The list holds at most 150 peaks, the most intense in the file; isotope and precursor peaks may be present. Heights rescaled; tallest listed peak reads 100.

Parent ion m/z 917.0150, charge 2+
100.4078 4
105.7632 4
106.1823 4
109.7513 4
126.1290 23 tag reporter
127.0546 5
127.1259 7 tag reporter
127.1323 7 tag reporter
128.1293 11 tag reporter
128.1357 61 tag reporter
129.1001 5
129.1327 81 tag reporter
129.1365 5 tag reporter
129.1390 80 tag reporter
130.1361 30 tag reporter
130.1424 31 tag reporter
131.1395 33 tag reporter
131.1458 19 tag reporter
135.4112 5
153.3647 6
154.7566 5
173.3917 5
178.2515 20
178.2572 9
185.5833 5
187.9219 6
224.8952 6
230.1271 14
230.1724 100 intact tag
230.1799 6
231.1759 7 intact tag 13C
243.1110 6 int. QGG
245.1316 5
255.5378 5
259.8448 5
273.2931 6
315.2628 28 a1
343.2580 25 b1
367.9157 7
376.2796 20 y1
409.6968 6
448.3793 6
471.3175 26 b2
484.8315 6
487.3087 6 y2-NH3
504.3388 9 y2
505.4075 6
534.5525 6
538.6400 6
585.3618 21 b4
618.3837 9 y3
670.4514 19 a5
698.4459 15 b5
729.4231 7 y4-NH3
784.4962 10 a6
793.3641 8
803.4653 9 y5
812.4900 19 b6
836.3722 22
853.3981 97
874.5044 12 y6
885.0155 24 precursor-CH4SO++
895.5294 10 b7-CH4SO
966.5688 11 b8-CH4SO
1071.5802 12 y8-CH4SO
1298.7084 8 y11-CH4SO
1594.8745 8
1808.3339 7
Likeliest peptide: [TMT6plex]-IQGGINM[Oxidation]AGQNQK[TMT6plex] [99%]
Modifications: a TMT 6/10/11-plex tag on the N-terminus, oxidation on M7 and a TMT 6/10/11-plex tag on K13 | Formula: C71[13C]8H135N21[15N]2O24S | Mass error: +9.5 ppm | Matched intensity: 72% | Bonds covered: 10 of 12 | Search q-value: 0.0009 | Source protein: Glycolate oxidase iron-sulfur subunit (Dhaf_0706, B8FVY4) | Observed mass: 1832.015 Da

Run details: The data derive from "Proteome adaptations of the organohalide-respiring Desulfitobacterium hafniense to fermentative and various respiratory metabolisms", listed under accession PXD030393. The sample derives from Desulfitobacterium hafniense DCB-2. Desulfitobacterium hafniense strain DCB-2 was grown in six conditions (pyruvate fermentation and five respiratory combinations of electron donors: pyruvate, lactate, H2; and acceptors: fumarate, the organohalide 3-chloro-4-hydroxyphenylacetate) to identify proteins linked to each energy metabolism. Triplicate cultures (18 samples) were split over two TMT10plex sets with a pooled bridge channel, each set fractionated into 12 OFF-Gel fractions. Conditions of this sample: strain: DCB-2; material: cells; extract: OFF-Gel peptide fraction; fraction: 12. The digest was prepared with trypsin. Mass spectrometer: Orbitrap Fusion Lumos. Fragmentation method: HCD.